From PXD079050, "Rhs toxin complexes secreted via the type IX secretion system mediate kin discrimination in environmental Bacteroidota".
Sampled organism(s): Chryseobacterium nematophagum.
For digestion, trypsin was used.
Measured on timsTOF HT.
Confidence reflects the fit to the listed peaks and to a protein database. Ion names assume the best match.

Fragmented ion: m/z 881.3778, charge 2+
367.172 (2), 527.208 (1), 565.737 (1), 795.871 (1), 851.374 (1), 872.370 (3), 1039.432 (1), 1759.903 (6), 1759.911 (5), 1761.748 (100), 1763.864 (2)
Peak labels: y8 851.374, y10 +GM 1039.432, b4 367.172, b5 +C[Carbamidomethyl] 527.208, parent-H2O++ 872.370, parent 1761.748
Candidate peptides:
#1 HAASC[Carbamidomethyl]PVGMGVSC[Carbamidomethyl]SADR - highly likely, 90%
Mods: carbamidomethylation on C5 and carbamidomethylation on C13
Chemical formula: C68H112N24O25S3
Theoretical neutral mass: 1760.7393 Da
Error: +1.0 ppm
Explained intensity: 88%
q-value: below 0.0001
Observed mass: 1760.741 Da
Residues whose order the peaks leave open: H1-S4, P6-V7, G8-M9, G10-R17